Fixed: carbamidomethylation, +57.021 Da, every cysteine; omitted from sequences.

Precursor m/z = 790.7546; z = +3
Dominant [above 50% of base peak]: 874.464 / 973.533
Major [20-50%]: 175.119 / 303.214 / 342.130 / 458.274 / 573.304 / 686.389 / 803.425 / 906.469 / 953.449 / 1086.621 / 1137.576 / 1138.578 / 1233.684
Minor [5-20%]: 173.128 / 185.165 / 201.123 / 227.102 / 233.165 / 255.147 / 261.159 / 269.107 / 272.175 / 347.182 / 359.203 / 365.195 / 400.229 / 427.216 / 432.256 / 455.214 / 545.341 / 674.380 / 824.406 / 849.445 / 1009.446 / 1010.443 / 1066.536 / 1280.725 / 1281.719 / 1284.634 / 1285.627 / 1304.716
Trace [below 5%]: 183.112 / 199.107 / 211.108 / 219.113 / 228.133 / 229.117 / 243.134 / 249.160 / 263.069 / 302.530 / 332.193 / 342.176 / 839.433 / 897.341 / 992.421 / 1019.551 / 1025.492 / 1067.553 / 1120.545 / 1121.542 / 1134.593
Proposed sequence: LNHMQSLELAFLVAEELEKR, probability 99%
Elemental formula: C105H172N28O32S; Calculated mass: 2369.2413 Da; Precursor error: +0.3 ppm; Matched intensity: 65%; Bond coverage: 15 of 19; Measured neutral mass: 2369.242 Da; Stretches of unproven order: L1-N2, M4-L7
Ion assignments:
  874.464 y7
  973.533 y8
  175.119 y1
  803.425 y6
  303.214 y2
  1086.621 y9
  1138.578 b10 M+1
  953.449 b8
  1137.576 b10
  1233.684 y10
  365.195 b3
  674.380 y5
  1285.627 b11 M+1
  1066.536 b9
  1284.634 b11
  1304.716 y11
  201.123 internal-SL
  545.341 y4
  432.256 y3
  261.159 internal-FL
  347.182 b3-H2O
  173.128 internal-SL-CO
  233.165 internal-FL-CO
  824.406 b7
  269.107 internal-HM
  243.134 internal-LE
  219.113 internal-AF
  211.108 b2-NH3
  228.133 b2
  1121.542 b10-NH3 M+1
  183.112 internal-SL-H2O
  1120.545 b10-NH3
Likely co-fragmented peptide: GGSGEVDM[+15.9949]FLPEDIGYIDVSPR (3+, m/z 790.37): y3 359.203, y4 458.274, y7 849.445, y8 906.469, y9 1019.551

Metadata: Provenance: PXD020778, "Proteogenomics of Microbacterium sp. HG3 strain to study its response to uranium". Organism of origin: Microbacterium sp. Proteins were digested with trypsin. The instrument used was Q Exactive HF.